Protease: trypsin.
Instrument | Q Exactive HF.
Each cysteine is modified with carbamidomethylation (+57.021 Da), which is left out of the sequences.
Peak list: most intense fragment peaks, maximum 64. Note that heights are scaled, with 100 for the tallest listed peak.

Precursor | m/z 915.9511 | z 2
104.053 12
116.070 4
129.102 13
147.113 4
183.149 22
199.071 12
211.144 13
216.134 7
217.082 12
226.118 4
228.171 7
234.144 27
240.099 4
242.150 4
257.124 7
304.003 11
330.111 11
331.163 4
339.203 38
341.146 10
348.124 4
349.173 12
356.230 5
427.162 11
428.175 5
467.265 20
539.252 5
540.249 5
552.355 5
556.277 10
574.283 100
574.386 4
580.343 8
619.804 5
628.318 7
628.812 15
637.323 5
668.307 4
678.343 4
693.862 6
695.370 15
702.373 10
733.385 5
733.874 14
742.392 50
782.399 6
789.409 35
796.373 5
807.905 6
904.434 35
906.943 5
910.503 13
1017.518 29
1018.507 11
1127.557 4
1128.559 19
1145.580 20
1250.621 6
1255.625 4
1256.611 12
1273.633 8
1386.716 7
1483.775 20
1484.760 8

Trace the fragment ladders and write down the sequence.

The precursor appears at m/z 915.9511 with charge 2+; its neutral mass is 1829.888 Da.

y series from the C-terminal end, starting value H2O + H+ (19.018):
y1 147.113: +128.095 = K
y2 234.144: +87.031 = S
y3 349.173: +115.029 = D
y5 574.283: +225.110 = a gap that could be P + Q
y6 702.373: +128.090 = K
y7 789.409: +87.036 = S
y8 904.434: +115.025 = D
y9 1017.518: +113.084 = L/I
y10 1145.580: +128.062 = Q
y11 1273.633: +128.053 = Q
y12 1386.716: +113.083 = L/I
y13 1483.775: +97.059 = P
Remaining mass between the last y ion and MH+: 347.12 = an unresolved gap

In the b series, reading runs from the N-terminus and begins at a proton (1.007):
b2 217.082: +216.075 = a gap that could be D + T, or E + S
b3 348.124: +131.042 = M

That gives (216.075 Da)MPLQQLDSK(225.110 Da)DSK; these steps do not settle the rest. Leu and Ile weigh the same, so both are written L.

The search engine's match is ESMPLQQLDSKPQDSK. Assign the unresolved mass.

216.075 Da is ES, whose residues add up to 216.075.
225.110 Da is PQ, whose residues add up to 225.111.
The whole peptide comes to 1829.883 Da, against 1829.888 measured.

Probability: 99%
Annotated peaks: y1 (147.113), y2 (234.144), y3 (349.173), y5 (574.283), y6 (702.373), y7 (789.409), y8 (904.434), y9 (1017.518), y10 (1145.580), y11 (1273.633), y11^2+ (637.323), y12 (1386.716), y12^2+ (693.862), y13 (1483.775), y13^2+ (742.392), y14^2+ (807.905), b2 (217.082), b3 (348.124), y1-H2O (129.102), y2-H2O (216.134), y3-H2O (331.163), y5-H2O (556.277), y10-H2O (1127.557), y10-NH3 (1128.559), y11-H2O (1255.625), y11-NH3 (1256.611), y11-H2O^2+ (628.318), y11-NH3^2+ (628.812), y13-H2O^2+ (733.385), y13-NH3^2+ (733.874), b2-H2O (199.071), b3-H2O (330.111), b4-H2O (427.162), b5-H2O (540.249), b6-H2O (668.307), b7-H2O (796.373), prec-H2O^2+ (906.943), PL-CO internal (183.149), PL internal (211.144), PQ internal (226.118), LQ internal (242.150), QQ internal (257.124), PLQ internal (339.203), PQD internal (341.146), PQDS internal (428.175), PLQQL internal (580.343), PLQQLD internal (695.370), imm. M (104.053)